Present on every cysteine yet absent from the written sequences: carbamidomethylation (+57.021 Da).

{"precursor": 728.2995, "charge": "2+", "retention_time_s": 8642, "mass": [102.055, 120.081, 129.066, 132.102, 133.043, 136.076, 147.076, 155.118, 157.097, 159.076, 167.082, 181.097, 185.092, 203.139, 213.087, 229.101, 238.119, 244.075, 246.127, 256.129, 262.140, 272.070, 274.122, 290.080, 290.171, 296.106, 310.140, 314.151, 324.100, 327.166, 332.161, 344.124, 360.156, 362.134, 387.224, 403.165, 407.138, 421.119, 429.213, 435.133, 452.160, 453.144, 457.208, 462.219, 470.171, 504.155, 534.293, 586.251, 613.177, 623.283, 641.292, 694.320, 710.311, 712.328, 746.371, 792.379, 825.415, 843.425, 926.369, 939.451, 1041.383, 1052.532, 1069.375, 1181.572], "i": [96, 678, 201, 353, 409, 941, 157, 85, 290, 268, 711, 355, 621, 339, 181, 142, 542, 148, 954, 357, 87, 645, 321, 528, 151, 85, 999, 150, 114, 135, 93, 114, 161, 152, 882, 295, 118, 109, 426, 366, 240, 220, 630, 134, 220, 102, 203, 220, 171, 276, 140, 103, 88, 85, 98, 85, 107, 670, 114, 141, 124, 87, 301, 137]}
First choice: ECYCPPDFPSAL
Confidence: 0.99
Formula: C64H90N14O21S2 | Calculated mass: 1454.5846 Da | Precursor error: -0.1 ppm | Matched intensity: 57% | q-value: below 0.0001 | From protein: Prolargin (PRELP, P51888) | Measured neutral mass: 1454.584 Da | Order taken from the database: E1-C2, P6-D7
Annotated peaks:
ion	m/z
a1	102.06
imm(F)	120.08
y1	132.10
imm(C(cam))	133.04
imm(Y)	136.08
y2	203.14
int(PSA-H2O)	238.12
int(PSA)	256.13
b2-H2O	272.07
b2	290.08
y3	290.17
int(PPD)	310.14
int(FPS-H2O)	314.15
int(FPS)	332.16
int(PDF)	360.16
y4	387.22
b3-H2O	435.13
b3	453.14
int(PPDF)	457.21
int(CPPD)	470.17
y5	534.29
b4	613.18
int(PPDFPS)	641.29
y7	746.37
y8-H2O	825.42
y8	843.43
a8	1041.38
b8	1069.38

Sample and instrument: Sample source (organism): Homo sapiens. Label-free quantitative proteomics of microvessels isolated from human brain samples to measure drug-metabolizing enzymes, transporters and other proteins for use in physiologically based pharmacokinetic models. The samples are individual donor brains. Sample conditions: material: brain microvessels; extract: tryptic peptides (FASP). Enzyme: trypsin. Instrument = Q Exactive HF; fragmentation = HCD.